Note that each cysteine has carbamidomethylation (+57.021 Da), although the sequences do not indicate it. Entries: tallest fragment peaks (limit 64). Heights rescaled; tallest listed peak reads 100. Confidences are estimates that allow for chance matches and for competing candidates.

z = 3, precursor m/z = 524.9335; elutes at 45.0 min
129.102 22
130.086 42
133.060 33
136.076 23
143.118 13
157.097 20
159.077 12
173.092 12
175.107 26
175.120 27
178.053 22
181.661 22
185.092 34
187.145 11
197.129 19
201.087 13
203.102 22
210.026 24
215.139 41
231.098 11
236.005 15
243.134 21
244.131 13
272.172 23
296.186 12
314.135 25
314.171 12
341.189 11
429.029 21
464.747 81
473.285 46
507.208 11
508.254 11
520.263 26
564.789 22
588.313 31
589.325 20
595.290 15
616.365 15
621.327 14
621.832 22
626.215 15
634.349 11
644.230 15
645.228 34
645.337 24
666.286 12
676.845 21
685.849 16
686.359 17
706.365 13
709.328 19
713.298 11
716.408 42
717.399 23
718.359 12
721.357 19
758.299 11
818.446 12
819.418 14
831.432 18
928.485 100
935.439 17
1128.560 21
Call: TTEIAEPDKDGGALR
Posterior probability: 99%
Calculated mass: 1571.7791 Da | Share of listed intensity explained: 49% | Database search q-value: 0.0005 | Species: Mycobacterium tuberculosis | Order not shown by the fragments: A5-E6, G11-L14
Peak labels: 173.09 -> internal AE-CO; 175.11 -> a2; 175.12 -> y1; 185.09 -> b2-H2O; 201.09 -> internal AE; 203.10 -> b2; 215.14 -> internal EI-CO; 231.10 -> internal TE; 243.13 -> internal EI; 244.13 -> internal DK; 314.14 -> b3-H2O; 314.17 -> internal EIA; 464.75 -> y9++; 473.29 -> y5; 520.26 -> y10-H2O++; 564.79 -> y11++; 588.31 -> y6; 621.33 -> y12++; 676.85 -> y13-H2O++; 685.85 -> y13++; 716.41 -> y7; 831.43 -> y8; 928.49 -> y9; 1128.56 -> y11

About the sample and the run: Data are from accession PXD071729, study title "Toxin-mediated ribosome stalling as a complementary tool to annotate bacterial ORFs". The biological material was derived from Mycobacterium tuberculosis H37Rv. The digest was prepared with trypsin. Spectrometer: Orbitrap Eclipse.